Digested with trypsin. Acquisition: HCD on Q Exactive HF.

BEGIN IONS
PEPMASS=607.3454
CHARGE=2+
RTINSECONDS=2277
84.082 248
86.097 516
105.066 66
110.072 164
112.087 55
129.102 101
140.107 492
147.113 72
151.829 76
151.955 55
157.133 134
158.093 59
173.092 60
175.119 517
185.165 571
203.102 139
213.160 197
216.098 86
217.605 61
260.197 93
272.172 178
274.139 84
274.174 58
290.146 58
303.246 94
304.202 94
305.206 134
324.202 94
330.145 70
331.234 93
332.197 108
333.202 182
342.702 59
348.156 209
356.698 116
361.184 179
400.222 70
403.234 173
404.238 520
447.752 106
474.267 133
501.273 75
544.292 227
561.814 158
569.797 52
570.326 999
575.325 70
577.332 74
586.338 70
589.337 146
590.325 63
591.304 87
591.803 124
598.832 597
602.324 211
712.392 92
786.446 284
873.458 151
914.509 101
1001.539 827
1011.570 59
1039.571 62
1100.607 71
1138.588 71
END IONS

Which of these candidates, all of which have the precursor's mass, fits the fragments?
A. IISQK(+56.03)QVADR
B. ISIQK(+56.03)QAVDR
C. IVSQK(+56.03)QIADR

Choice C (IVSQK(+56.03)QIADR).

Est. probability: 0.90
Ions assigned: y1 +R = 175.119 | y2 +D = 290.146 | y3 +A = 361.184 | y4 +I = 474.267 | y5 +Q = 602.324 | y6 +K(+56.03) = 786.446 | y7 +Q = 914.509 | y8 +S = 1001.539 | y8^2 = 501.273 | y9 +V = 1100.607 | b2 +IV = 213.160 | b9 = 1039.571 | y1-NH3 = 158.093 | a2 = 185.165 | prec-NH3^2 = 598.832 | int. SQK(+56.03) = 400.222 | L/I immonium = 86.097 | R-NH3 immonium = 112.087